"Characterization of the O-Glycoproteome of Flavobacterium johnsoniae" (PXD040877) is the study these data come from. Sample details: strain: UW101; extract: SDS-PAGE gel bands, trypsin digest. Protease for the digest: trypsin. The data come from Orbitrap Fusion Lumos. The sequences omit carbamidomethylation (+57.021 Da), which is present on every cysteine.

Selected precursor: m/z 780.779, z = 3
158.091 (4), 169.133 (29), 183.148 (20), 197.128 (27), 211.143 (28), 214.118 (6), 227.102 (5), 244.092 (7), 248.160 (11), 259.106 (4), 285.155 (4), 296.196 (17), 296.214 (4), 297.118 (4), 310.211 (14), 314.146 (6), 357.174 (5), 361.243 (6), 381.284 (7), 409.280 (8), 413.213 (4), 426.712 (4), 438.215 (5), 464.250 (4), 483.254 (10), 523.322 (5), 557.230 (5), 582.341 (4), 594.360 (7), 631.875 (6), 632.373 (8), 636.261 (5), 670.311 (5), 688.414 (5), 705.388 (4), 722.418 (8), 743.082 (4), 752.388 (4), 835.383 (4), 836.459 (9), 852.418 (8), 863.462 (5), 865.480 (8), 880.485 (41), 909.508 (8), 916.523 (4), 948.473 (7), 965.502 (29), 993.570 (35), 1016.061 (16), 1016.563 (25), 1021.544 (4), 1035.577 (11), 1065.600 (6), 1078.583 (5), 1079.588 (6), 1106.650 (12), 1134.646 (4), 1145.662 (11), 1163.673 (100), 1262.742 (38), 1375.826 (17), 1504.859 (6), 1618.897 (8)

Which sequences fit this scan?
1) LPVVNAQNELVGLITFRDITK, 0.99

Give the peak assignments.
169.13 (internal-PV-CO); 183.15 (a2); 197.13 (internal-PV); 211.14 (b2); 214.12 (internal-VN); 244.09 (internal-NE); 248.16 (y2); 285.16 (internal-VNA); 296.20 (internal-PVV); 310.21 (b3); 314.15 (internal-NAQ); 357.17 (internal-NEL); 361.24 (y3); 381.28 (a4); 409.28 (b4); 413.21 (internal-VNAQ); 523.32 (b5); 582.34 (y10 2+); 594.36 (b6); 631.88 (y11 2+); 632.37 (y5); 688.41 (y12 2+); 705.39 (b7-NH3); 722.42 (b7); 743.08 (y20 3+); 836.46 (b8); 863.46 (y7-NH3); 865.48 (y15-NH3 2+); 880.49 (y7); 909.51 (y16 2+); 948.47 (b9-NH3); 965.50 (b9); 993.57 (y8); 1016.06 (y18 2+); 1016.56 (y18 2+ M+1); 1065.60 (y19 2+); 1078.58 (b10); 1079.59 (b10 M+1); 1106.65 (y9); 1145.66 (y10-H2O); 1163.67 (y10); 1262.74 (y11); 1375.83 (y12); 1504.86 (y13); 1618.90 (y14)